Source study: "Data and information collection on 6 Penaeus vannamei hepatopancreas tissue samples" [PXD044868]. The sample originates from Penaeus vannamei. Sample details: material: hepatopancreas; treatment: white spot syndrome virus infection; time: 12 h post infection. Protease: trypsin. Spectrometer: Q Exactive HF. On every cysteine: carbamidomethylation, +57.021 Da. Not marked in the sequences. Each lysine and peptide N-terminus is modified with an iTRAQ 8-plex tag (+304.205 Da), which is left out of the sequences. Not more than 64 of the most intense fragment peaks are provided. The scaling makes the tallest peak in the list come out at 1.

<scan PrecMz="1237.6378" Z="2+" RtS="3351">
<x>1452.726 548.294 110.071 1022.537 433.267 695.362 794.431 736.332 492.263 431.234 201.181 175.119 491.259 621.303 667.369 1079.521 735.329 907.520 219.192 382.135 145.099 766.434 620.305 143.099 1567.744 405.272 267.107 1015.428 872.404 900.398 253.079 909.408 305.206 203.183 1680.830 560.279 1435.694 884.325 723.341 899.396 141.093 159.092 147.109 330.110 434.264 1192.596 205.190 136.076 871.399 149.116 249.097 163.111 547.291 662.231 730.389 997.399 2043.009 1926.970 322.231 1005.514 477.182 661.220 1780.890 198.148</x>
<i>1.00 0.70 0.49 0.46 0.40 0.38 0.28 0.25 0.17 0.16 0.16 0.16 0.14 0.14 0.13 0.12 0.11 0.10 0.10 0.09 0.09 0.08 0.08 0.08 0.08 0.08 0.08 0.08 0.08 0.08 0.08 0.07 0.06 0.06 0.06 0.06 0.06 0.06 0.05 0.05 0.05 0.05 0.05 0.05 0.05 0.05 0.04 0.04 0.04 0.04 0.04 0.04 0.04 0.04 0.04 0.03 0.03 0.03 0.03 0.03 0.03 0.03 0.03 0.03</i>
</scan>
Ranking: {"QDFVLDPYLGLWYEQQR": "99%"}
Elemental formula: C109[13C]7H168N27[15N]O32 | Calculated mass: 2473.2585 Da | Matched intensity: 59% | Cleavages seen: 13 of 16 | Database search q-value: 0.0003 | Taxon: Penaeus vannamei | Observed mass: 2473.261 Da | Residues whose order the peaks leave open: P7-Y8, G10-L11
Peak assignments: 136.076 [Y immonium] | 159.092 [W immonium] | 175.119 [y(1)] | 405.272 [a(1)] | 431.234 [y(3)] | 433.267 [b(1)] | 548.294 [b(2)] | 560.279 [y(4)] | 667.369 [a(3)] | 695.362 [b(3)] | 723.341 [y(5)] | 730.389 [int(PYLGLW)] | 766.434 [a(4)] | 794.431 [b(4)] | 907.520 [b(5)] | 909.408 [y(6)] | 1005.514 [b(6)-NH3] | 1022.537 [b(6)] | 1079.521 [y(8)] | 1192.596 [y(9)] | 1435.694 [y(11)-NH3] | 1452.726 [y(11)] | 1567.744 [y(12)] | 1680.830 [y(13)] | 1926.970 [y(15)]